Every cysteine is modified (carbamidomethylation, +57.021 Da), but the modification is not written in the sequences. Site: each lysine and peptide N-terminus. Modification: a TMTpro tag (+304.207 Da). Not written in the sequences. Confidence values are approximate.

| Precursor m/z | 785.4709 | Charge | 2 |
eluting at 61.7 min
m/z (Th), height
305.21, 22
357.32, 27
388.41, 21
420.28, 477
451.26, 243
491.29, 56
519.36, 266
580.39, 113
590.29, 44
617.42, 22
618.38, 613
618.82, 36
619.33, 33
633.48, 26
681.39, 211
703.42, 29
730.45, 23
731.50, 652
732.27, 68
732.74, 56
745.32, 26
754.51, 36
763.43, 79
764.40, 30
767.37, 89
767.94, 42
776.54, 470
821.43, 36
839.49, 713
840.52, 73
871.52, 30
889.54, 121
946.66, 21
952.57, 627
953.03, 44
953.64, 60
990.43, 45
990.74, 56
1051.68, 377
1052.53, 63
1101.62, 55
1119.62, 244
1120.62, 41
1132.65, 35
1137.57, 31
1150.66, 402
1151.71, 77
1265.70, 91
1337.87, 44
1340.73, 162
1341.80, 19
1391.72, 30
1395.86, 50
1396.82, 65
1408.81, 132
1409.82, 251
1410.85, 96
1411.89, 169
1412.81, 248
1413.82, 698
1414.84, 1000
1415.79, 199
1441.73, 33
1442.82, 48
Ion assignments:
y5	839.49
b4	731.50
y6	952.57
b3	618.38
b1	420.28
precursor-18^2	776.54
y8	1150.66
y7	1051.68
b2	519.36
b8	1119.62
y1	451.26
y3	681.39
b6	889.54
y2	580.39
y8 isotope	1151.71
y5 isotope	840.52
y7 isotope	1052.53
a2	491.29
b8-18	1101.62
b8 isotope	1120.62
y5-18	821.43
y8-18	1132.65
b6-18	871.52
Peptide call: DVVIGTTEK
Match probability: 0.99
Molecular formula: C57[13C]14H122N12[15N]4O22; Calculated monoisotopic mass: 1568.9271 Da; Precursor error: +0.1 ppm; Backbone bonds with an ion: 7 of 8; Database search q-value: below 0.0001; Source protein: Calcium-binding protein (KY5_3621c, A0A291QAC4); Residues: 62-70; Precursor neutral mass: 1568.927 Da

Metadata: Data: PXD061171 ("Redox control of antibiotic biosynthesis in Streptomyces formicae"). Source species: Streptomyces formicae. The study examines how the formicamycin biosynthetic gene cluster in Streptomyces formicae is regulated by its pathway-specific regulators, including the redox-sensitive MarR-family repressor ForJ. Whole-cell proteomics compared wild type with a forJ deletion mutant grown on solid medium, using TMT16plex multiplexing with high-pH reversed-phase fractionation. Experimental condition: material: whole-cell biomass; medium: SFM agar; time: 5 days growth. Protease used: trypsin. For these measurements the instrument was Orbitrap Eclipse and fragmentation was done by CID. Fragment masses are of low resolution, good to about 0.5 m/z.